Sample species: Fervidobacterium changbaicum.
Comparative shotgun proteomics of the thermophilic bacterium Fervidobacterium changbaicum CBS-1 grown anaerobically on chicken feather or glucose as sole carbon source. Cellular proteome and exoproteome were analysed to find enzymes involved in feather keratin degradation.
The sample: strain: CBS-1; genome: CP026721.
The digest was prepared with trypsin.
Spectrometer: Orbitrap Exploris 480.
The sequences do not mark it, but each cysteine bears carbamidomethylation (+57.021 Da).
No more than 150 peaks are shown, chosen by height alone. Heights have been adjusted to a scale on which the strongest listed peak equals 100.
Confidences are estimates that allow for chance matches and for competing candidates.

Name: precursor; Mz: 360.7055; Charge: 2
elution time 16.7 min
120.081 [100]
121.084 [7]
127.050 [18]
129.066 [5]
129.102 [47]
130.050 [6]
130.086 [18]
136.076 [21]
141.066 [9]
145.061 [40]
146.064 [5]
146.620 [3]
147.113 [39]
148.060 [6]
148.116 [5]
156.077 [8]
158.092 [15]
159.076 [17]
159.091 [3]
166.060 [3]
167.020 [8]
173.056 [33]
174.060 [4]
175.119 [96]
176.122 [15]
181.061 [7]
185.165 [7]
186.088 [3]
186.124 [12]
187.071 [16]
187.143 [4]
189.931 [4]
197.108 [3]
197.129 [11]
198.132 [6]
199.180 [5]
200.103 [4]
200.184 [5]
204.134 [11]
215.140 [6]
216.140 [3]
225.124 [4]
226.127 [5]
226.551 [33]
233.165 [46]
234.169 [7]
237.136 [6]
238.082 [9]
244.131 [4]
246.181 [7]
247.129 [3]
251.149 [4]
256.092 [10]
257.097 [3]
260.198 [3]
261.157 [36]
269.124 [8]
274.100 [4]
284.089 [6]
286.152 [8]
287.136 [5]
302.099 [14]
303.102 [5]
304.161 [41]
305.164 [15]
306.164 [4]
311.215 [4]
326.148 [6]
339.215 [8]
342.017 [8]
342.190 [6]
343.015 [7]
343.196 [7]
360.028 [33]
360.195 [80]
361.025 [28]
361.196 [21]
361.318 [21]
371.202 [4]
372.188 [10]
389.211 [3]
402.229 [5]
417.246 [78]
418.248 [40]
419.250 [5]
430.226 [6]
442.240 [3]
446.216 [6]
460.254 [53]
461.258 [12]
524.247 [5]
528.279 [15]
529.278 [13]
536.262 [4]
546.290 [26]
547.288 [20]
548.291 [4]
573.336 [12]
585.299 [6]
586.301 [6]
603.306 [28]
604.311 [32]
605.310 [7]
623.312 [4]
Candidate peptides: {"FIAQGGK": "99%"}
Mods: none; Theoretical neutral mass: 719.3966 Da; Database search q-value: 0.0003; Protein: Uncharacterized protein (CBS1_10085, A0AAE5XDH5); Order not fixed by the main ion series: none
Annotation:
ion	m/z
immonium F	120.081
immonium F iso1	121.084
y1-H2O	129.102
y1-NH3	130.086
y1	147.113
y1 iso1	148.116
y2-H2O	186.124
y2	204.134
a2	233.165
a2 iso1	234.169
y3-NH3	244.131
b2	261.157
y4-H2O	371.202
y4-NH3	372.188
y4	389.211
b4-H2O	442.240
b4	460.254
b4 iso1	461.258
y6	573.336